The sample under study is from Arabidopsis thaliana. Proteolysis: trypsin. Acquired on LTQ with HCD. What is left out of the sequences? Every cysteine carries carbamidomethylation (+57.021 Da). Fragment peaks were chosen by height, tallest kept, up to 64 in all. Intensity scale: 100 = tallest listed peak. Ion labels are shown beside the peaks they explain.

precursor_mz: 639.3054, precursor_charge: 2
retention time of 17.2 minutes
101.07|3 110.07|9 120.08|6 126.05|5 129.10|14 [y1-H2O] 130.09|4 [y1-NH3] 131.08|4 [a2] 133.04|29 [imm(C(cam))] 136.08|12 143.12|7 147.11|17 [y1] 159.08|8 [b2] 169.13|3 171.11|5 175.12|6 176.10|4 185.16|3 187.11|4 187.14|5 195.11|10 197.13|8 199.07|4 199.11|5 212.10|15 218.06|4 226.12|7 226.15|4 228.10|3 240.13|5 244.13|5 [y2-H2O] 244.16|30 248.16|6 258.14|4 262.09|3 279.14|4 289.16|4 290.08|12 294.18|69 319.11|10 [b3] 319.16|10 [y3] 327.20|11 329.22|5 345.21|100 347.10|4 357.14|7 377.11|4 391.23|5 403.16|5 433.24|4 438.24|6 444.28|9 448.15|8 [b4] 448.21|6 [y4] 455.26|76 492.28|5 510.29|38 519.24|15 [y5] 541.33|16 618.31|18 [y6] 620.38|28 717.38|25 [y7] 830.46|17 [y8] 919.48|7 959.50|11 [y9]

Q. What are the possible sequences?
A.
1. TGCEIVVAEGDK, 0.99

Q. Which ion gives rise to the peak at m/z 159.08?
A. The ion b2 accounts for m/z 159.08: the first 2 residues (TG), charge 1+.

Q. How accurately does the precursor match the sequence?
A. The computed m/z is 639.3057; the error is therefore -0.5 ppm.

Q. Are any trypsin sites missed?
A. No, none.

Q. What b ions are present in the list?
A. b2, b3 and b4.